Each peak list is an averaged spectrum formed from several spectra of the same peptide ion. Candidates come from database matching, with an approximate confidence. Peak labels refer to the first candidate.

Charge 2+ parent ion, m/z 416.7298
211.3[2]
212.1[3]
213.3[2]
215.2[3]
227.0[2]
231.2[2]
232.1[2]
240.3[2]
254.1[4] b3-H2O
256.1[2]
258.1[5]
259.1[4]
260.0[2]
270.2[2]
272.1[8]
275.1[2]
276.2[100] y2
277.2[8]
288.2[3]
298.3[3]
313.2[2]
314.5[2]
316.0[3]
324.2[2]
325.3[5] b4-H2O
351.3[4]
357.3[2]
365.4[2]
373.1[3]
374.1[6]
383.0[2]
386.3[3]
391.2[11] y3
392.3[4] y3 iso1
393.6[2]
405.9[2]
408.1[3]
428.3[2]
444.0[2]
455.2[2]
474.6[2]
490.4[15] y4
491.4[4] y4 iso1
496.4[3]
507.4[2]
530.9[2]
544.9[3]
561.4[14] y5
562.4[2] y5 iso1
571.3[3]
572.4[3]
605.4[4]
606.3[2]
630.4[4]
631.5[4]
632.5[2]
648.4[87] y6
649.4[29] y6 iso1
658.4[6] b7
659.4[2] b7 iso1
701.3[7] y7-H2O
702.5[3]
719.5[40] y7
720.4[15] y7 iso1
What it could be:
1. LASAVDTR (high)
Formula: C34H61N11O13
Protein match: Phospho-2-dehydro-3-deoxyheptonate aldolase, Trp-sensitive (aroH, P00887)
Residues: 340-347
Species: Escherichia coli

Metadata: Source species: Escherichia coli. The data were collected using HCD fragmentation. MS2 resolution: low (0.5 m/z tolerance).